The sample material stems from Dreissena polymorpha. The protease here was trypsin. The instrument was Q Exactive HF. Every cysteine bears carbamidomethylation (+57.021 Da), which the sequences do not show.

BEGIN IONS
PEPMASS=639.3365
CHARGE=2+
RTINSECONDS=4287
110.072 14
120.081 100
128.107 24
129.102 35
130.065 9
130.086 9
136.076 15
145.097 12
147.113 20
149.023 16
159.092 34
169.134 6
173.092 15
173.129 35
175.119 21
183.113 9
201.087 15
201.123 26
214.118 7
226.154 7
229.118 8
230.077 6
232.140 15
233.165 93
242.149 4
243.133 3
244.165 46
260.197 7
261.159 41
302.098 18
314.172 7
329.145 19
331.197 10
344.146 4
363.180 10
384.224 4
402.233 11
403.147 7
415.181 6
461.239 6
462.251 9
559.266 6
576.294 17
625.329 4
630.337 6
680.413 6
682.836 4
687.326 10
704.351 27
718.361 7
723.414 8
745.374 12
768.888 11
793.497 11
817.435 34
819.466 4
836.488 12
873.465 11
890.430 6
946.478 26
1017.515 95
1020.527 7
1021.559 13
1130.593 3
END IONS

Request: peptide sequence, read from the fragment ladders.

Precursor: m/z 639.3365; charge: 2+; neutral mass: 1276.658 Da.

For the y series, read from the C-terminus and start from water plus a proton (19.018):
y1 175.119: +156.101 = R
y2 232.140: +57.021 = G
y3 363.180: +131.040 = M
y4 462.251: +99.071 = V
y5 576.294: +114.043 = N
y6 704.351: +128.057 = Q
y7 817.435: +113.084 = L/I
y8 946.478: +129.043 = E
y9 1017.515: +71.037 = A
y10 1130.593: +113.078 = L/I
What remains between the final y ion and the whole peptide (MH+)? 147.07 = F

Take a proton (1.007) as the start and read the b series from the N-terminus:
b2 261.159: +260.152 = a mass that would fit F + L/I
b4 461.239: +200.080 = a mass that would fit A + E

The peptide FIAELQNVMGR is the match, with a theoretical mass of 1276.660 Da. The masses do not tell L from I, so that choice is not read from the ladders.

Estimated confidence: 0.99
Matched peaks: imm F (120.081), internal AE-CO (173.092), y1 (175.119), internal AE (201.087), internal NV (214.118), y2 (232.140), a2 (233.165), internal LQ (242.149), internal EL (243.133), b2 (261.159), internal IAE (314.172), y3 (363.180), b4 (461.239), y4 (462.251), y5-NH3 (559.266), y5 (576.294), p-H2O²⁺ (630.337), y6-NH3 (687.326), y6 (704.351), y7 (817.435), y8 (946.478), y9 (1017.515), y10 (1130.593)